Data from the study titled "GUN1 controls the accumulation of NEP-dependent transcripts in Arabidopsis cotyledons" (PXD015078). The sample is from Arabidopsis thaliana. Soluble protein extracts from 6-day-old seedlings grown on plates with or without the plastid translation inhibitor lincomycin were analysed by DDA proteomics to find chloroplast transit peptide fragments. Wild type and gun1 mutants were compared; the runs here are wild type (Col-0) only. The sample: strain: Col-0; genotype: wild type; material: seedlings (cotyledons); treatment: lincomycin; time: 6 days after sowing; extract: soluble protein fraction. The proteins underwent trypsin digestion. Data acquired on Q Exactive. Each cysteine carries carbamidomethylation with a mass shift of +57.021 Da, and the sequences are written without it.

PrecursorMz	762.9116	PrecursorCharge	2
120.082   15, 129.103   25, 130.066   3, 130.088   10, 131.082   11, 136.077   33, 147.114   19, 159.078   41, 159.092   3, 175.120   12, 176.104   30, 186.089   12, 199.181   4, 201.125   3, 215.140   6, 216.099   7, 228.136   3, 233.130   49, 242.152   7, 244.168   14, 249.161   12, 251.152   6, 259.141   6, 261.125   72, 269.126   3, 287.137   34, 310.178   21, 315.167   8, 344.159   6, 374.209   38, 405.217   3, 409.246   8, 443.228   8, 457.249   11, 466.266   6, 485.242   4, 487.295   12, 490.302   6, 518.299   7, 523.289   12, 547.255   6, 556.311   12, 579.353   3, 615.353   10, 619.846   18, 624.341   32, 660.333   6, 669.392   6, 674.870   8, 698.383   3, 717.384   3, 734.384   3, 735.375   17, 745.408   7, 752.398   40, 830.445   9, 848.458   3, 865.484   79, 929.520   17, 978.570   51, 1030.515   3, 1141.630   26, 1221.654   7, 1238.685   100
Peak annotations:
y1 +K 147.11
y2 +Y 310.18
y3 +V 409.25
y4 +N 523.29
y5 +T 624.34
y6 +Q 752.40
y7 +I 865.48
y8 +I 978.57
y9 +Y 1141.63
y10 +P 1238.69
y10 2+ 619.85
b2 +TG 159.08
b3 +Q 287.14
b5 +PY 547.26
b6 +I 660.33
y1-H2O 129.10
y1-NH3 130.09
y6-H2O 734.38
y6-NH3 735.38
y7-NH3 848.46
y10-NH3 1221.65
y11-H2O 2+ 674.87
b3-H2O 269.13
a2 131.08
a3 259.14
int(GQ) 186.09
int(TN) 216.10
int(PY-CO) 233.13
int(IQ) 242.15
int(PY) 261.13
int(TNV) 315.17
int(QTN) 344.16
int(PYI) 374.21
int(QTNV) 443.23
int(PYII) 487.30
int(YIIQ) 518.30
int(PYIIQ) 615.35
Y immonium 136.08
First choice: TGQPYIIQTNVYK
Chance of being right: 0.99
PTMs: none
Chemical formula: C70H109N17O21
Calculated monoisotopic mass: 1523.7984 Da
Precursor error: +6.7 ppm
Bond coverage: 11 of 12
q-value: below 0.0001
Protein match: Probable xyloglucan endotransglucosylase/hydrolase protein 8 (XTH8, Q8L9A9)
Protein positions: 125-137
Protein's organism: Arabidopsis thaliana
Measured neutral mass: 1523.809 Da
Residues whose order the peaks leave open: T1-G2